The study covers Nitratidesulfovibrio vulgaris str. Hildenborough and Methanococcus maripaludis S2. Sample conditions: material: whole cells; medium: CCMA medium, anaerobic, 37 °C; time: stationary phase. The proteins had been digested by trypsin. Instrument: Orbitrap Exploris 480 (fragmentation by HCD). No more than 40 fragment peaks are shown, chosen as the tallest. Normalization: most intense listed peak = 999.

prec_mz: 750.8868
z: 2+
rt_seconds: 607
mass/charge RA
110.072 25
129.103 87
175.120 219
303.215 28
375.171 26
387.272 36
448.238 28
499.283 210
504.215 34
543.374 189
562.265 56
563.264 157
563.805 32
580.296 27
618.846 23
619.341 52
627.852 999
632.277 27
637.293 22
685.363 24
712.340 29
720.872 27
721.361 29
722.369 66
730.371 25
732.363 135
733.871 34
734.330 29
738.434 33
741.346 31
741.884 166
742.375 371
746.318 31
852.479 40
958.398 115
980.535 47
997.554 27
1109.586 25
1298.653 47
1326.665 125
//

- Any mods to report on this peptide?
  No, there is none to report.

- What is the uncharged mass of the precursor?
  The neutral mass is 1499.759 Da, from (m/z − 1.00728) × 2.

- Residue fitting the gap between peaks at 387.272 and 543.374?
  Between the peaks lies a gap of 156.102, matching arginine (R), for which the residue mass is 156.101.

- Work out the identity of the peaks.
  175.120 → y1
387.272 → y3
543.374 → y4
997.554 → y9
499.283 → y9++
563.805 → y10++
627.852 → y11++
685.363 → y12++
375.171 → b3
504.215 → b4
632.277 → b6
746.318 → b7
958.398 → b9
1326.665 → b12
738.434 → y6-NH3
852.479 → y7-NH3
980.535 → y9-NH3
1109.586 → y10-NH3
618.846 → y11-H2O++
619.341 → y11-NH3++
1298.653 → a12
741.884 → precursor-H2O++
742.375 → precursor-NH3++

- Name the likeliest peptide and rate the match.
  MDKEGANPDRVIR
Confidence: very strong, 99%

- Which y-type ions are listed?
  y1, y3, y4, y9, y10, y11 and y12.

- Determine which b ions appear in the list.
  b3, b4, b6, b7, b9 and b12.